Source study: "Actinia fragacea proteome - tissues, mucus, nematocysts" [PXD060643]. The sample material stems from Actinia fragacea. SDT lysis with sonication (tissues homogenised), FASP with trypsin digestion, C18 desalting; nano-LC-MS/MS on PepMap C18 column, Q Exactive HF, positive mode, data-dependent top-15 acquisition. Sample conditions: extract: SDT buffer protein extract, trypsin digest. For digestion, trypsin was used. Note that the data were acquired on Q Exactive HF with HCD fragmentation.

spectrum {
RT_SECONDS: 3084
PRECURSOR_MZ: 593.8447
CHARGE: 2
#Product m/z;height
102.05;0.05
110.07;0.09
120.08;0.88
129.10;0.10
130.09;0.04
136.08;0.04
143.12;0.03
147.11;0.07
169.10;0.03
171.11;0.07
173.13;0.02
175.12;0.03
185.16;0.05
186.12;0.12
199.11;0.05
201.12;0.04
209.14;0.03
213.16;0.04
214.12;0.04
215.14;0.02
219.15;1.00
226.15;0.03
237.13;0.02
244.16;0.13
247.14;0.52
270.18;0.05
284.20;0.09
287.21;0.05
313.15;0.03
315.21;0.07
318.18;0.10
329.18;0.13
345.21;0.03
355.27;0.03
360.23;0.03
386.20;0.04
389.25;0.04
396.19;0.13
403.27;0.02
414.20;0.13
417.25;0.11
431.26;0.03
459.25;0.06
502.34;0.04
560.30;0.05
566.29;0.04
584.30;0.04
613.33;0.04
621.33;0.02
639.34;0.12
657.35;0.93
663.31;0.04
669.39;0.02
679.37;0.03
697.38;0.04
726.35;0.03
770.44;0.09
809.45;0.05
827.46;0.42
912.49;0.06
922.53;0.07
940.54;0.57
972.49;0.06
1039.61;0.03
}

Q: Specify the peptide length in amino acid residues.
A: Its length is 12 residues.

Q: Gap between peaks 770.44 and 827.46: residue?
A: The peaks are 57.02 apart, matching glycine (G) with residue mass 57.02.

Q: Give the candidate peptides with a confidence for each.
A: {"FVLGLPTGGTPK": "99%"}

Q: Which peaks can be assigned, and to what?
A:
m/z 120.08: imm(F)
m/z 129.10: y1-18
m/z 130.09: y1-17
m/z 143.12: int(LG-28)
m/z 147.11: y1
m/z 171.11: int(LG)
m/z 185.16: int(VL-28)
m/z 199.11: int(PT)
m/z 213.16: int(VL)
m/z 219.15: a2
m/z 226.15: y2-18
m/z 244.16: y2
m/z 247.14: b2
m/z 270.18: int(VLG)
m/z 284.20: int(LGL)
m/z 313.15: int(PTGG)
m/z 329.18: y7^2
m/z 345.21: y3
m/z 360.23: b3
m/z 389.25: a4
m/z 414.20: int(PTGGT)
m/z 417.25: b4
m/z 459.25: y5
m/z 560.30: y6
m/z 639.34: y7-18
m/z 657.35: y7
m/z 770.44: y8
m/z 809.45: y9-18
m/z 827.46: y9
m/z 922.53: y10-18
m/z 940.54: y10
m/z 1039.61: y11

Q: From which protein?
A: Glucosamine-6-phosphate isomerase (LOC116307094, A0A6P8J7L0, Actinia tenebrosa), residues 35 to 46.

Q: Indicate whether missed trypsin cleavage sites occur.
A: No site was missed.